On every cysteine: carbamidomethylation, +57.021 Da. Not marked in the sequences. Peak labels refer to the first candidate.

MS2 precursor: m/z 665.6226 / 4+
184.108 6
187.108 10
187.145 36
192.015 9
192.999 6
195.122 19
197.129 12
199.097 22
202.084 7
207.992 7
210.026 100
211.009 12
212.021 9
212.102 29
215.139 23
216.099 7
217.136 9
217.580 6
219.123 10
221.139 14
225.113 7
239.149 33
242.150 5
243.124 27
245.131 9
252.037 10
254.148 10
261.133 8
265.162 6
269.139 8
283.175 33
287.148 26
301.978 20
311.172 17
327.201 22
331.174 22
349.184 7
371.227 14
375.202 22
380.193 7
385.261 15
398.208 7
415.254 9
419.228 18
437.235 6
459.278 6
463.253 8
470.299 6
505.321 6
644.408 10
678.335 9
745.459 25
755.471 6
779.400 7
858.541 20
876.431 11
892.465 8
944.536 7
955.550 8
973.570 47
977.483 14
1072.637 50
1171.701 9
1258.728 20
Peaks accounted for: 187.145 is a2, 195.122 is y3²⁺, 197.129 is b2-H2O, 215.139 is b2, 254.148 is b3-H2O, 311.172 is int PNV, 371.227 is y3-H2O, 644.408 is y5, 745.459 is y6, 858.541 is y7, 892.465 is b8, 955.550 is y8-H2O, 973.570 is y8, 1072.637 is y9, 1171.701 is y10, 1258.728 is y11
Putative peptide: LTGM[Oxidation]AFRVPTPNVSVVDLTVRLEK selected as M+1, 85%
Mods: oxidation on M4 | Molecular formula: C118H200N32O35S | Explained intensity: 33% | Measured neutral mass: 2658.461 Da (M+1 peak) | Order taken from the database: L1-T2, G3-V8, P9-V13, V20-R21, L22-K24

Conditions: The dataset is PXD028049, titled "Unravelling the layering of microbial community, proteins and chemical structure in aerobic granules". The protease used was trypsin. Which instrument? Q Exactive HF.